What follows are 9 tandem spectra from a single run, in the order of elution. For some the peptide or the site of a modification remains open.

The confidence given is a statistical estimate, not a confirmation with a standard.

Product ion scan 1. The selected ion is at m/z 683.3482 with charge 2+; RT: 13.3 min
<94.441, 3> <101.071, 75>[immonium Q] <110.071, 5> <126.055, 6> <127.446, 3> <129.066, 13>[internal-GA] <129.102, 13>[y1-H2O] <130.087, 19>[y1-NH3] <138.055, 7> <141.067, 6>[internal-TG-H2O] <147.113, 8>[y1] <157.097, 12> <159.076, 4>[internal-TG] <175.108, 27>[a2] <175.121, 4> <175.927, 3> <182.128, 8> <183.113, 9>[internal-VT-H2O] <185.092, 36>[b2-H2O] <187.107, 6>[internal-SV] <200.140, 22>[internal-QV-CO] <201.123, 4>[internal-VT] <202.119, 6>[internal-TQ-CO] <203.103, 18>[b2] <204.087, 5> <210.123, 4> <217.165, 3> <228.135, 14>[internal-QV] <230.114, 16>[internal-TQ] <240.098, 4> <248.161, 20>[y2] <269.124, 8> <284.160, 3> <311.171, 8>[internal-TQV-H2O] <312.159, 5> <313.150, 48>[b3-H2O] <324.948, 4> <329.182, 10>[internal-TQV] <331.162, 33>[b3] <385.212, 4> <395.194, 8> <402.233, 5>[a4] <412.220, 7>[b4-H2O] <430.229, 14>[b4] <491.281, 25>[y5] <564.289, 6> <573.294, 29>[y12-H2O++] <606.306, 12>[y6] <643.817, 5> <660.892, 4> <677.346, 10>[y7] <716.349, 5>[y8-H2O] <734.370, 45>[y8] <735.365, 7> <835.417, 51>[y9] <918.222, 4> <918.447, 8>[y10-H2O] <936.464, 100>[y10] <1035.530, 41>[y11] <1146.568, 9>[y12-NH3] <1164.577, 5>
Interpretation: TTQVTTGADGSVTK
Conf.: leaning

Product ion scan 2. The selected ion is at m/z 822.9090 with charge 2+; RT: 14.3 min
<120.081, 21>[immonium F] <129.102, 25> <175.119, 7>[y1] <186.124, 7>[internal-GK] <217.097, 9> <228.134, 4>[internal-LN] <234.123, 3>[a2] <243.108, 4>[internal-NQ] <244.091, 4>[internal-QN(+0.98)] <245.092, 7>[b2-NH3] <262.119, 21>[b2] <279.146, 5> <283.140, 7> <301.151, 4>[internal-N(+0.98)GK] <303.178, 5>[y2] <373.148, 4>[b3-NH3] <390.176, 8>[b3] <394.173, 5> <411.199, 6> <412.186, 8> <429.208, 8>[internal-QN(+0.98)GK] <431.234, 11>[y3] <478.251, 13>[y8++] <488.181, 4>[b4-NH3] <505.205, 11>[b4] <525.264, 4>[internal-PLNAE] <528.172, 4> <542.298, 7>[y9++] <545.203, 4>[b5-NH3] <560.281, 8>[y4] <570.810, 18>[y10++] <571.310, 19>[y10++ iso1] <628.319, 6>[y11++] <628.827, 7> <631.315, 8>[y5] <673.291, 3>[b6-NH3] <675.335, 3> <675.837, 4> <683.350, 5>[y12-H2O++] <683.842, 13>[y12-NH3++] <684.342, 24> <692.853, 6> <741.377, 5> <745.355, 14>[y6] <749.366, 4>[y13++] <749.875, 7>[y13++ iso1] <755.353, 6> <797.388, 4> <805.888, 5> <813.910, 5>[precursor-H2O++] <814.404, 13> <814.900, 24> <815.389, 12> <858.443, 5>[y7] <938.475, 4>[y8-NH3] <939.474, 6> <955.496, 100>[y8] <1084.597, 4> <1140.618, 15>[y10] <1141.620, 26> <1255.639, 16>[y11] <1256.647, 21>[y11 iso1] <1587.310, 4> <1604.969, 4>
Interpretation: FNQN(+0.98)GKPLNAEQQR
Conf.: confident
Mods: deamidation on N4 | Backbone bonds with an ion: 13 of 13 | Order not fixed by the main ion series: none

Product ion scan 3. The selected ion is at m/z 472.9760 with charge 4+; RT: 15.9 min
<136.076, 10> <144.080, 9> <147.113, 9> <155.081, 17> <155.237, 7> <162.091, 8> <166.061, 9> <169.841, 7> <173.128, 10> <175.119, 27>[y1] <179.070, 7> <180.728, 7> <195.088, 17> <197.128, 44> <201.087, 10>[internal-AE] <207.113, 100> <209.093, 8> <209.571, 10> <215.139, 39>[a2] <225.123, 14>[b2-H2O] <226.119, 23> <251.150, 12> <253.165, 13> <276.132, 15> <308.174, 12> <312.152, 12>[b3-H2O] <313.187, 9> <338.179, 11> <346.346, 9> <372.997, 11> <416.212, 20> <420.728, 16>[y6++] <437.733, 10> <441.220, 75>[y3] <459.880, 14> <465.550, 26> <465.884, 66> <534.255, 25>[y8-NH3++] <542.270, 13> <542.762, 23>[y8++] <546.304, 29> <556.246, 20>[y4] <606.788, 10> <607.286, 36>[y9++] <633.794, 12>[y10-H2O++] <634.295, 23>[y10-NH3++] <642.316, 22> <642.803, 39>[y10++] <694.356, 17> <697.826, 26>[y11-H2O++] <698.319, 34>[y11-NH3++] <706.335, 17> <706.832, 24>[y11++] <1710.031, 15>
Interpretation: ELSFQAEEDRKN(+0.98)HER
Conf.: confident
Mods: deamidation on N12 | Backbone bonds with an ion: 8 of 14 | Order not fixed by the main ion series: E1-F4, E8-D9, R10-K11, H13-E14

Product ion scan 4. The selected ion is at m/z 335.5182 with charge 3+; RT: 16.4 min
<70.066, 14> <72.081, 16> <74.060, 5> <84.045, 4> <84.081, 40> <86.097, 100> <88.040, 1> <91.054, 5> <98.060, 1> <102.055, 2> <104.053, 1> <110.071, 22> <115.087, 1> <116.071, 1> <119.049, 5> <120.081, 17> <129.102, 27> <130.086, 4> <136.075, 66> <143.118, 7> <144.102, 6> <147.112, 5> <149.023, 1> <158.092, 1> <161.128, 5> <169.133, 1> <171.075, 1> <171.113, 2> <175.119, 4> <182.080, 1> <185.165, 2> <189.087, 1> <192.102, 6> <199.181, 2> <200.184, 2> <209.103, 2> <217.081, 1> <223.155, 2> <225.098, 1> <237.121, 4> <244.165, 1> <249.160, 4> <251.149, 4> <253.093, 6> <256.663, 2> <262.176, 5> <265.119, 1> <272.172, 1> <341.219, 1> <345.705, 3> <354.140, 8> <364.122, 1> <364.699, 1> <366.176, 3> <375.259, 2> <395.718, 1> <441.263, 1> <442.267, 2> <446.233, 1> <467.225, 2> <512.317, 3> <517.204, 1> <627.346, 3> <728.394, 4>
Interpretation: unknown

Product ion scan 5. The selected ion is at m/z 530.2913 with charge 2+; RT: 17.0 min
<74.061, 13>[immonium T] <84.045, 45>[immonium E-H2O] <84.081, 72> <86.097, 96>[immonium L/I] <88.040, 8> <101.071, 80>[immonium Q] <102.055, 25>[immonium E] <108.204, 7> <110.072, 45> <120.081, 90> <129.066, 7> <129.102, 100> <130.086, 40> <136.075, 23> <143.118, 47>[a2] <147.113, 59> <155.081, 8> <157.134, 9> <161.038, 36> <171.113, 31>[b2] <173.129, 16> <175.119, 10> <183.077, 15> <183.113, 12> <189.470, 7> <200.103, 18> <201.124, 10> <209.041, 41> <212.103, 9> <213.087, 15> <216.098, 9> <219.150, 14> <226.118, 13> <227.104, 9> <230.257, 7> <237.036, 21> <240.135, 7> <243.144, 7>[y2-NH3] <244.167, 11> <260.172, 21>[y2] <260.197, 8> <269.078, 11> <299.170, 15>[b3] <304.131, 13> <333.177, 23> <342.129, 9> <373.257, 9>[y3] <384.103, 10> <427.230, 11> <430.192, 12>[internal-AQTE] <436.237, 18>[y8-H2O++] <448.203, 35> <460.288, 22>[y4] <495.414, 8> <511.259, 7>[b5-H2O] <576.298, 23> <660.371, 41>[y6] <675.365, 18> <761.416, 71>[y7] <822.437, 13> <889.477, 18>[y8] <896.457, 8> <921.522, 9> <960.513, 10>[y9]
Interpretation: VAQTEASLAR(+14.02)
Conf.: leaning

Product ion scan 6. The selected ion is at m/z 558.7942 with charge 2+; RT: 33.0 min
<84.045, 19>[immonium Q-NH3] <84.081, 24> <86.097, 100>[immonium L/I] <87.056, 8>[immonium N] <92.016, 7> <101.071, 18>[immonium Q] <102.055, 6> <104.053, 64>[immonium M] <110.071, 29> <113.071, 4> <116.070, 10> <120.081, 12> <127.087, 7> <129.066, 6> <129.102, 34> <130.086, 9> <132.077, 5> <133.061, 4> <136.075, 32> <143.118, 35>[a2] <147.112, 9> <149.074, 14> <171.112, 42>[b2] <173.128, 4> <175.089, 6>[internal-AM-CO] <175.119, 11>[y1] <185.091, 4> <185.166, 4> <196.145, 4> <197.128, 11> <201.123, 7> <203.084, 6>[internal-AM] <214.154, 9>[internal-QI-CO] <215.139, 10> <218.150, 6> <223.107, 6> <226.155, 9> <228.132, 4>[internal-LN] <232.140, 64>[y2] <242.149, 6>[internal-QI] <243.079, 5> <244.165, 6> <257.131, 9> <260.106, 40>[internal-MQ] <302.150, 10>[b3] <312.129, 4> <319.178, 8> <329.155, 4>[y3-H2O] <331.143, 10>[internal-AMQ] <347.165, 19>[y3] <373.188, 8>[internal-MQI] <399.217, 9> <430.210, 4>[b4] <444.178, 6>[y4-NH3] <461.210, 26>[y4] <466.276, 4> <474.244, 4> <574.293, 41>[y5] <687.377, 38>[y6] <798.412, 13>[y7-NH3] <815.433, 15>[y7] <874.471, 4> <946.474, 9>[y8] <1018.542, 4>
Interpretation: VAMQILNN(+0.98)GR
Conf.: confident
Mods: deamidation on N8 | Backbone bonds with an ion: 8 of 9 | Order not fixed by the main ion series: V1-A2

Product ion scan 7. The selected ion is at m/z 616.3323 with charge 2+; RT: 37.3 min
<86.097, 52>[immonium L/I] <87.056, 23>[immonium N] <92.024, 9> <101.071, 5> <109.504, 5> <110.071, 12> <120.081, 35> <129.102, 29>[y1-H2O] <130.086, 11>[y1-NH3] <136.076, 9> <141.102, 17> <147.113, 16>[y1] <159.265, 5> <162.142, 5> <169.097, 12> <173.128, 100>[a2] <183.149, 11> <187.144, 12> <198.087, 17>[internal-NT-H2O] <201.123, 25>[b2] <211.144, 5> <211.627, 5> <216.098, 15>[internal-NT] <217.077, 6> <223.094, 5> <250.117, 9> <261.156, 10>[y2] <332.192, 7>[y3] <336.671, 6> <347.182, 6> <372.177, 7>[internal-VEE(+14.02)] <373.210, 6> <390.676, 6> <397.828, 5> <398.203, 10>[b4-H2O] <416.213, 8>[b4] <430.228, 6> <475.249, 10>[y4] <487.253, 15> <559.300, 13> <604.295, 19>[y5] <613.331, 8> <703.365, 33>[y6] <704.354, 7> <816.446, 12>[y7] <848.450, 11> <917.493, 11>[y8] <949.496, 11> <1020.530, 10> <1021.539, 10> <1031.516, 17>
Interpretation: SLNTIVEE(+14.02)ANK
Conf.: fairly confident
Other candidates: SLNTIVE(+14.02)EANK (doubtful)
Same sequence; the site is what is uncertain.
Mods: methylation on E8 | Backbone bonds with an ion: 9 of 10 | Order not fixed by the main ion series: S1-L2

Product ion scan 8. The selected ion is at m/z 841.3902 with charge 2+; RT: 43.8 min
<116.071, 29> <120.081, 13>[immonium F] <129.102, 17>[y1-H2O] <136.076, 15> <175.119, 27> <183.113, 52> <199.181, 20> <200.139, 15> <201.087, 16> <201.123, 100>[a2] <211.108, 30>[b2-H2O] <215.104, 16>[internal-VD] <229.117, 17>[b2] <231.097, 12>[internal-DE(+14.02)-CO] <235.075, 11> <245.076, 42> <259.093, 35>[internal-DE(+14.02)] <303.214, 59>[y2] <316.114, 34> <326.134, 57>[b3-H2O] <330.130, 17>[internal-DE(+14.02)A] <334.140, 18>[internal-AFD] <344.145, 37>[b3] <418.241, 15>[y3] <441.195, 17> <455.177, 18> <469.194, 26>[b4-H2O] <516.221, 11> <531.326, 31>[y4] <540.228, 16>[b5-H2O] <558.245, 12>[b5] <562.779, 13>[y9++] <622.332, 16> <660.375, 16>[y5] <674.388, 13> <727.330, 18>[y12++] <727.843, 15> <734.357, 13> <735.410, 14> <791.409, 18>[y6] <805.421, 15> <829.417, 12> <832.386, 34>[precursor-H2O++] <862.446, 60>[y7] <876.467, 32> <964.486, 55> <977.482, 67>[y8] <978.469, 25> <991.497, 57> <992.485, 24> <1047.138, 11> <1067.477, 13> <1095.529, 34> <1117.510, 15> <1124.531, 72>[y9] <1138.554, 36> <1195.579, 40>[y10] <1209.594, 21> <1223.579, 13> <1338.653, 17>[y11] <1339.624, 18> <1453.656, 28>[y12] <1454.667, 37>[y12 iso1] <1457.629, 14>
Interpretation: EVDE(+14.02)AFDAMEIDRK
Conf.: fairly confident
Mods: methylation on E4 | Backbone bonds with an ion: 11 of 13 | Order not fixed by the main ion series: E1-V2, R13-K14

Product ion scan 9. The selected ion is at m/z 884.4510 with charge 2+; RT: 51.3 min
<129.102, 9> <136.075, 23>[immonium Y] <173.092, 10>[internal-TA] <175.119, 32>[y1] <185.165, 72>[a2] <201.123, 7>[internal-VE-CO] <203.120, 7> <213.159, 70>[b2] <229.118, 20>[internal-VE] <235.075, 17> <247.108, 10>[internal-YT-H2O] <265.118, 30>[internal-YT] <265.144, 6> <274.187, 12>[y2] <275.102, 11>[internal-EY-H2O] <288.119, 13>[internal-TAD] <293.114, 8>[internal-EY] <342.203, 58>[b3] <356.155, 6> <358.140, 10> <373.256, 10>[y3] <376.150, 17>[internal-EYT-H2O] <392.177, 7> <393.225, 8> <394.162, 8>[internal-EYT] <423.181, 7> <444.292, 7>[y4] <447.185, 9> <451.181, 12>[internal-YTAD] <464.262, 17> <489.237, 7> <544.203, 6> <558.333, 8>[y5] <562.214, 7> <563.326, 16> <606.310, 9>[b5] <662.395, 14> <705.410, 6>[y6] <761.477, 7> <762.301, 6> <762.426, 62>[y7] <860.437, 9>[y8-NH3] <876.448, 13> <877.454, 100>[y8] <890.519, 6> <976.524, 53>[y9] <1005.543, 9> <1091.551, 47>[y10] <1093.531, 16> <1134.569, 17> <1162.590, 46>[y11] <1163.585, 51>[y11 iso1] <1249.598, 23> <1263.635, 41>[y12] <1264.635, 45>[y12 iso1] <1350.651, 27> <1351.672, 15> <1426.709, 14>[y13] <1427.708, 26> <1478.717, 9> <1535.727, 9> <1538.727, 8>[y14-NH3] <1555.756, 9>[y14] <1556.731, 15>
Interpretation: IVEYTADVN(+0.98)GFNAVVR
Conf.: confident
Mods: deamidation on N9 | Backbone bonds with an ion: 14 of 15 | Order not fixed by the main ion series: I1-V2

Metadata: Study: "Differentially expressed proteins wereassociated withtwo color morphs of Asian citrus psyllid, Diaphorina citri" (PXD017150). The sample analysed here came from Diaphorina citri. Protein digestion was performed with trypsin. The peptides were measured on Q Exactive.